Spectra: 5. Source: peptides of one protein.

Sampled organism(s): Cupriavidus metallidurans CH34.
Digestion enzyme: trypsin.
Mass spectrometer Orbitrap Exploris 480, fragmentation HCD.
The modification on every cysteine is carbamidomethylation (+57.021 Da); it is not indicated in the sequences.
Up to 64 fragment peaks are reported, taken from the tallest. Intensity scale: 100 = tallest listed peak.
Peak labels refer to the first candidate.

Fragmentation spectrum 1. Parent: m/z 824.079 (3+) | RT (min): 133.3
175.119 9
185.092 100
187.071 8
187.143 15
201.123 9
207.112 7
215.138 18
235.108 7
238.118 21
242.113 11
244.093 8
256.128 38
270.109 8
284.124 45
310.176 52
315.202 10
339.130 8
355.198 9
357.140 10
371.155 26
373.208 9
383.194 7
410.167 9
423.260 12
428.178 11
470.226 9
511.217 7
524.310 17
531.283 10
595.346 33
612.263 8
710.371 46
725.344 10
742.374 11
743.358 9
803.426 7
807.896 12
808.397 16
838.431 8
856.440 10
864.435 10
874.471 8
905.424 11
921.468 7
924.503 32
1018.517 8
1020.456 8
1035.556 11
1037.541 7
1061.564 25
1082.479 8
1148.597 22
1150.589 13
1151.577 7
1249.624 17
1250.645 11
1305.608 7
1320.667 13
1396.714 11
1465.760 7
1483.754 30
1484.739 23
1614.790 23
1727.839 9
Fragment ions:
- 310.176: y(2)
- 423.260: y(3)
- 524.310: y(4)
- 595.346: y(5)
- 710.371: y(6)
- 924.503: y(8)
- 1061.564: y(9)
- 531.283: y(9)^2+
- 1148.597: y(10)
- 1249.624: y(11)
- 1396.714: y(12)
- 1483.754: y(13)
- 742.374: y(13)^2+
- 1614.790: y(14)
- 807.896: y(14)^2+
- 864.435: y(15)^2+
- 185.092: b(2)
- 256.128: b(3)
- 371.155: b(4)
- 428.178: b(5)
- 743.358: b(8)
- 856.440: b(9)
- 238.118: b(3)-H2O
- 410.167: b(5)-H2O
- 511.217: b(6)-H2O
- 612.263: b(7)-H2O
- 725.344: b(8)-H2O
- 838.431: b(9)-H2O
- 187.071: int(AD)
- 187.143: int(TL-CO)
- 207.112: int(SF-CO)
- 215.138: int(TL)
- 235.108: int(SF)
- 244.093: int(ADG)
- 284.124: int(PAD)
- 373.208: int(GTTL)
- 808.397: y(14)^2+ isotope
Rank 1: SPADGTTLLMSFTSHTIN[+0.9840]ATLYK [99%]

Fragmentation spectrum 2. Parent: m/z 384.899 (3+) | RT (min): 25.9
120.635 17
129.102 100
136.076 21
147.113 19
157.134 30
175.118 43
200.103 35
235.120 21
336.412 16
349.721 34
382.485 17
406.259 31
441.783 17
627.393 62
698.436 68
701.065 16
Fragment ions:
- 175.118: y(1)
- 627.393: y(6)
- 698.436: y(7)
- 349.721: y(7)^2+
- 406.259: y(8)^2+
- 441.783: y(9)^2+
- 200.103: b(2)
Rank 1: AQAAIAGGKPIR [99%]

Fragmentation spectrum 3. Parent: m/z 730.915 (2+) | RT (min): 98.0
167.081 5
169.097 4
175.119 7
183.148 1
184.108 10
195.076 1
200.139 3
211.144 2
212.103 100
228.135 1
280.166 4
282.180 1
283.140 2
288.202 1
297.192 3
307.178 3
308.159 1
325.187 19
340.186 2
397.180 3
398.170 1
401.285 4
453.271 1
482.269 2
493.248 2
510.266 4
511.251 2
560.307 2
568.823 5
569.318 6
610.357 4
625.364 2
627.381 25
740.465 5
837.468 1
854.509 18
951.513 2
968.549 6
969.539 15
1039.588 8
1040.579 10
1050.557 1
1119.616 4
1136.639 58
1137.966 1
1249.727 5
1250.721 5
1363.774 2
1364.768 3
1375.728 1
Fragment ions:
- 175.119: y(1)
- 288.202: y(2)
- 401.285: y(3)
- 627.381: y(5)
- 740.465: y(6)
- 854.509: y(7)
- 968.549: y(8)
- 1039.588: y(9)
- 1136.639: y(10)
- 568.823: y(10)^2+
- 1249.727: y(11)
- 625.364: y(11)^2+
- 1363.774: y(12)
- 212.103: b(2)
- 325.187: b(3)
- 610.357: y(5)-NH3
- 1119.616: y(10)-NH3
- 560.307: y(10)-NH3^2+
- 195.076: b(2)-NH3
- 307.178: b(3)-H2O
- 308.159: b(3)-NH3
- 184.108: a(2)
- 297.192: a(3)
- 169.097: int(PA)
- 183.148: int(LP-CO)
- 200.139: int(NL-CO)
- 211.144: int(LP)
- 228.135: int(NL)
- 282.180: int(LPA)
- 283.140: int(PAN)
- 340.186: int(IPE)
- 397.180: int(PANN)
- 453.271: int(IPEL)
- 510.266: int(PANNI)
- 1250.721: y(11) isotope
- 1364.768: y(12) isotope
Rank 1: PNLPANNIPELIR [99%]

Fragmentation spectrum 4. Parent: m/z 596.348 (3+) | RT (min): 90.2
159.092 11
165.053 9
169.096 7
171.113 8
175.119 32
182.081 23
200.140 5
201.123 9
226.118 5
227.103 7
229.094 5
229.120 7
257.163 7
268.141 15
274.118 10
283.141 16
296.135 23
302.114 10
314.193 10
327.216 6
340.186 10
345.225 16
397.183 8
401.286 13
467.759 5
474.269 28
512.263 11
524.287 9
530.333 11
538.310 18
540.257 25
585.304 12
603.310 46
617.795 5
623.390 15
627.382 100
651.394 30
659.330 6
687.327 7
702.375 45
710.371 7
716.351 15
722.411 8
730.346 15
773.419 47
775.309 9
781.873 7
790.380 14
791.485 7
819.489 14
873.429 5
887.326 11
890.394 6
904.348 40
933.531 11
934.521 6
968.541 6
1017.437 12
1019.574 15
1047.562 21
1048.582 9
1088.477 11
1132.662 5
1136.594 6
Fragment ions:
- 175.119: y(1)
- 401.286: y(3)
- 530.333: y(4)
- 627.382: y(5)
- 314.193: y(5)^2+
- 968.541: y(8)
- 171.113: b(2)
- 327.216: b(3)
- 538.310: b(5)
- 651.394: b(6)
- 819.489: b(8)
- 933.531: b(9)
- 1047.562: b(10)
- 524.287: b(10)^2+
- 722.411: y(13)-NH3^2+
- 791.485: a(8)
- 1019.574: a(10)
- 283.141: int(PAN)
- 340.186: int(IPE)
- 397.183: int(PANN)
Rank 1: VARPNLPANNIPELIR [99%]

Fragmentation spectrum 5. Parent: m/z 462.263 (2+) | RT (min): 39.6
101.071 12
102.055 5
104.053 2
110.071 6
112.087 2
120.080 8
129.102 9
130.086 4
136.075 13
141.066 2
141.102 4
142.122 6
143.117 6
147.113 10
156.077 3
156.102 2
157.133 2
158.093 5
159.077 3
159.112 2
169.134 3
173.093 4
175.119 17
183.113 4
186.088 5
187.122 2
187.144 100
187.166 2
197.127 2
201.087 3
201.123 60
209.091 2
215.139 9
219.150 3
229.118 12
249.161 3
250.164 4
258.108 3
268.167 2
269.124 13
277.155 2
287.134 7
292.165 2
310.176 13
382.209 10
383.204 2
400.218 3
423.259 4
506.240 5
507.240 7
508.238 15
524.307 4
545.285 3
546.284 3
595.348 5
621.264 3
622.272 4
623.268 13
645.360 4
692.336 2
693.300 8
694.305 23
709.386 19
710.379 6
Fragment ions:
- 147.113: y(1)
- 310.176: y(2)
- 423.259: y(3)
- 524.307: y(4)
- 595.348: y(5)
- 709.386: y(6)
- 215.139: b(2)
- 400.218: b(4)
- 129.102: y(1)-H2O
- 130.086: y(1)-NH3
- 292.165: y(2)-H2O
- 197.127: b(2)-H2O
- 382.209: b(4)-H2O
- 187.144: a(2)
- 269.124: int(NAT-H2O)
- 287.134: int(NAT)
- 136.075: Imm-Y
Rank 1: TINATLYK [99%]

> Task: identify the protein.
Extra-cytoplasmic solute receptor (bug, Q1LAU8).

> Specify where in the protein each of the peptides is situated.
AQAAIAGGKPIR (46-57), SPADGTTLLMSFTSHTINATLYK (107-129), TINATLYK (122-129), VARPNLPANNIPELIR (153-168), PNLPANNIPELIR (156-168).

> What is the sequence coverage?
They account for 51 of the protein's 346 residues (15%).